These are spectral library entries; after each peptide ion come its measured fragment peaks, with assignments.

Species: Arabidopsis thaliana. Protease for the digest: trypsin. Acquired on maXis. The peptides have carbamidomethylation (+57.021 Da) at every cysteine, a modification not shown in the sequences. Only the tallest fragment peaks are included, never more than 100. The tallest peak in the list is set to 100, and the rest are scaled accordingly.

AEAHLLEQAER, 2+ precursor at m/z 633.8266
745.383  100 "y6"
858.467  93 "y7"
1048.510  42
409.182  36 "b4"
522.268  28 "b5"
498.267  26 "y8++"
381.188  25 "a4"
503.257  21 "y4"
1066.561  14 "y9"
494.272  14 "a5"
951.534  13
933.493  11
804.439  11
618.338  11
995.527  10 "y8"
716.405  10
322.188  10 "internal AHL"
385.256  9
338.146  8 "internal EAH"
372.165  8
498.340  8
764.393  8 "b7"
533.784  8 "y9++"
244.165  7
763.459  7
272.169  6
486.228  6 "y4-NH3"
864.512  6
251.150  6 "internal HL"
503.293  6
728.356  6 "y6-NH3"
375.195  6 "y3"
892.452  6 "b8"
615.286  6
468.214  6
209.102  6 "internal AH"
616.330  5
223.156  5 "internal HL-CO"
614.285  5 "y5-H2O"
841.449  5
769.342  5
631.342  5
328.186  5
1047.512  4
364.233  4 "internal HLL"
314.096  4
460.263  4
803.434  4
599.798  4
255.141  4
705.390  4
759.375  4
269.127  4
489.266  4 "y8-H2O++"
619.286  4
615.817  4
433.754  4
226.118  4
346.225  4
467.218  3
339.168  3
476.272  3
213.159  3
479.223  3
685.333  3
477.248  3
418.188  3
631.425  3
358.209  3
868.451  3
587.257  3
722.330  3
498.226  3
443.232  3
287.136  3 "y2-NH3"
293.126  3
637.333  3
567.278  3
699.384  3
636.363  3
243.135  3 "internal LE"
601.327  3
345.153  3
564.312  3
911.466  3
348.158  3
524.242  3
340.188  3
338.674  3
367.162  3
304.164  3 "y2"
333.130  2
1031.509  2
1060.524  2
329.141  2
458.188  2 "internal EQAE"
582.287  2
595.319  2
249.092  2
427.172  2
Estimated confidence: 99%